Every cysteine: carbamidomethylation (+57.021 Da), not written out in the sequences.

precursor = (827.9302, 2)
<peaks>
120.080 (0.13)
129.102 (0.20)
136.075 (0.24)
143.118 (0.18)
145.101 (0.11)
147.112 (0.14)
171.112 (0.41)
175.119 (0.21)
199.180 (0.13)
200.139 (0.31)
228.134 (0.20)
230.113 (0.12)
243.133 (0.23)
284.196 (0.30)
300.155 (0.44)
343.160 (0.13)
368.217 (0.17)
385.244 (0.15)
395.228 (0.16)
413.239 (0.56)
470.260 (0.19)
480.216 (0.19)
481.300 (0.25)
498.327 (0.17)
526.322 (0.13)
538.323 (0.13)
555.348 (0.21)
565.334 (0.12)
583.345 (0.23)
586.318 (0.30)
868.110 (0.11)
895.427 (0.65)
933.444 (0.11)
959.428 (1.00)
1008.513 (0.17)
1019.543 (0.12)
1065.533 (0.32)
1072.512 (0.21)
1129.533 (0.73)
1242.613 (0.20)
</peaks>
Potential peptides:
1) IGLELGLPYDM[+15.9949]VYR (about even, 50%)
2) LGLELGLPYDM[+15.9949]VYR (about even, 50%)
Neutral mass: 1653.846 Da
Interpreted peaks (best match):
Y immonium 136.075
a2+ 143.118
b2+ 171.112
y1+ 175.119
internal-LE 243.133
b3+ 284.196
internal-GLE 300.155
a4+ 385.244
b4-H2O+ 395.228
b4+ 413.239
y7++ 480.216
a5+ 498.327
b5+ 526.322
a6+ 555.348
b6-H2O+ 565.334
b6+ 583.345
y7-CH4SO+ 895.427
y7+ 959.428
y8-CH4SO+ 1008.513
y9-CH4SO+ 1065.533
y8+ 1072.512
y9+ 1129.533
y10+ 1242.613

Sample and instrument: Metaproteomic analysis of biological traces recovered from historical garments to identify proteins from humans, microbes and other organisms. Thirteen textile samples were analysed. Recorded for this sample: material: biological traces on historical clothing; extract: SDS-PAGE single band, trypsin digest. Proteins were proteolysed with trypsin. Instrument | Orbitrap Astral.